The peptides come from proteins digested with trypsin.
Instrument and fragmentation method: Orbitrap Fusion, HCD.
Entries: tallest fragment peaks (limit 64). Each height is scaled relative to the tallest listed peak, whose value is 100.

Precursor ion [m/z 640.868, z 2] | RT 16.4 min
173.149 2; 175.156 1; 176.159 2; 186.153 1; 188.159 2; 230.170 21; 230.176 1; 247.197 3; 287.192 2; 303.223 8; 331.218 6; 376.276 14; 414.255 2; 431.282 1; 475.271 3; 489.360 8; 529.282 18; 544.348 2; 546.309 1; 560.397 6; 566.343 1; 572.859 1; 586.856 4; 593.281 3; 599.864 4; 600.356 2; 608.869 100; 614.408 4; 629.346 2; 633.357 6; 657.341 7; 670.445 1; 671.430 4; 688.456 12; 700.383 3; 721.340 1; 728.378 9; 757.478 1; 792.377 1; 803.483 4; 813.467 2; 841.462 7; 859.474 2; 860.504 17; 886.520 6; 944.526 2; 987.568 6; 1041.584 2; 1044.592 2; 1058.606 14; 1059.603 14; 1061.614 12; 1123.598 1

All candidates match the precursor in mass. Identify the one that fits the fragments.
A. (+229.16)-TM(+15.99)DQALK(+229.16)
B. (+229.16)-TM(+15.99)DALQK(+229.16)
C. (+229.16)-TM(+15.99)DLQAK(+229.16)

A fits best.

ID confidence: firm, 99%
Peak assignments: 230.170 = cleaved tag | 303.223 = a1 | 331.218 = b1 | 376.276 = y1 | 414.255 = b2-CH4SO | 489.360 = y2 | 529.282 = b3-CH4SO | 560.397 = y3 | 593.281 = b3 | 608.869 = p-CH4SO²⁺ | 657.341 = b4-CH4SO | 670.445 = y4-H2O | 671.430 = y4-NH3 | 688.456 = y4 | 721.340 = b4 | 728.378 = b5-CH4SO | 792.377 = b5 | 803.483 = y5 | 841.462 = b6-CH4SO | 886.520 = y6-CH4SO